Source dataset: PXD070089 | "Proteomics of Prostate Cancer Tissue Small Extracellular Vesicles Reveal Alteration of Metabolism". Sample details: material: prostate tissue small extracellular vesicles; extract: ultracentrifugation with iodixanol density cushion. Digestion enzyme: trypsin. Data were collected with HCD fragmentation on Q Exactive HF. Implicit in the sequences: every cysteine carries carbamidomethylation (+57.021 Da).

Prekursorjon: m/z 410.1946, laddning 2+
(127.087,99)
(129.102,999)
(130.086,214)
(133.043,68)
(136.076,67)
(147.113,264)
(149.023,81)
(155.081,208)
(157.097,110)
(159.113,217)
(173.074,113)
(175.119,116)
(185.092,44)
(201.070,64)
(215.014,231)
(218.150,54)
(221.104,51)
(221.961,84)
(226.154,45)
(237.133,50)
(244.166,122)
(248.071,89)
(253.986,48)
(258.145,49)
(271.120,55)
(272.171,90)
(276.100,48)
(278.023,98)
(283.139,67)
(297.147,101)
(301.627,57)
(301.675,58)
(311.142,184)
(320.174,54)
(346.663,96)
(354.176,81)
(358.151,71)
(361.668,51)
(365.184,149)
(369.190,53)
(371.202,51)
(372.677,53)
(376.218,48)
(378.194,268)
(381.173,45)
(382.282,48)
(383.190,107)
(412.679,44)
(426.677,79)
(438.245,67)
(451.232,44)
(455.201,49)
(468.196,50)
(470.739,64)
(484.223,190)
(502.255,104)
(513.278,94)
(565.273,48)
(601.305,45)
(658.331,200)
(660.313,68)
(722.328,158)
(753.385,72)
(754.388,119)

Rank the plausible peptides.
#1 PGYHM(+15.99)AK, probability 98%

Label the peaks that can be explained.
127.087 (a2); 129.102 (y1-H2O); 130.086 (y1-NH3); 136.076 (imm Y); 147.113 (y1); 155.081 (b2); 218.150 (y2); 301.627 (b5 2+); 361.668 (y6 2+); 365.184 (y3); 378.194 (precursor-CH4SO 2+); 438.245 (y4-CH4SO); 455.201 (b4); 601.305 (y5-CH4SO); 658.331 (y6-CH4SO); 722.328 (y6)

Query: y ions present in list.
y1, y2, y3 and y6.

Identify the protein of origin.
Glycogen phosphorylase, muscle form (Pygm, Q9WUB3), residues 612 to 618; it is shared, with other genes numbering 3.

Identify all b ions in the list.
b2, b4 and b5.